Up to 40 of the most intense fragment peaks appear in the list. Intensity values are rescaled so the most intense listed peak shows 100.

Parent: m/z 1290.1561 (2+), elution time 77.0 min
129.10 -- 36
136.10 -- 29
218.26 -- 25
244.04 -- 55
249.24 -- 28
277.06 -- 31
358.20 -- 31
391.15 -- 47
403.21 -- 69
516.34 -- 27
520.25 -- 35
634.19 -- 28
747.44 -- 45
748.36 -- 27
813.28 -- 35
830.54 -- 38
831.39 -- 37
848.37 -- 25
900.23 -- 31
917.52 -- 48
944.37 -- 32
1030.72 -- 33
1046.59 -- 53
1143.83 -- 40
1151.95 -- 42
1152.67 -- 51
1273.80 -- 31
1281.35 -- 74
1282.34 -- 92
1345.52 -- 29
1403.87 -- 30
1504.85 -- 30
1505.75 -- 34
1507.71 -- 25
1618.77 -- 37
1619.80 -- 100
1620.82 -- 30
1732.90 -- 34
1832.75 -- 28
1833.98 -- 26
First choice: YINENLTINTDELGKECLLNAAK, probability 99%
Chemical formula: C111H183N29O39S; Error: +1.1 ppm; Share of listed intensity explained: 50%; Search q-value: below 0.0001; Precursor neutral mass: 2578.298 Da; Residues the ladder does not order: Y1-I2, D11-L13, G14-L18, N20-A21, A22-K23
Ion assignments: 129.10 (y1-H2O), 218.26 (y2), 249.24 (a2), 277.06 (b2), 391.15 (b3), 403.21 (y4), 516.34 (y5), 520.25 (b4), 634.19 (b5), 747.44 (b6), 748.36 (b6 isotope), 848.37 (b7), 944.37 (b8-NH3), 1030.72 (y19++), 1046.59 (y10), 1151.95 (y21++), 1281.35 (parent-H2O++), 1403.87 (y13), 1504.85 (y14), 1618.77 (y15), 1832.75 (y17)

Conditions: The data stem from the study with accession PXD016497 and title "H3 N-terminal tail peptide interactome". Source organism: Xenopus laevis. Sample details: material: egg extract; extract: biotinylated H3.3 N-terminal tail peptide pull-down, streptavidin beads. Proteolysis was carried out with trypsin. Precursors were fragmented using HCD; instrument: Orbitrap Fusion. Fragment m/z values are accurate only to about 0.5.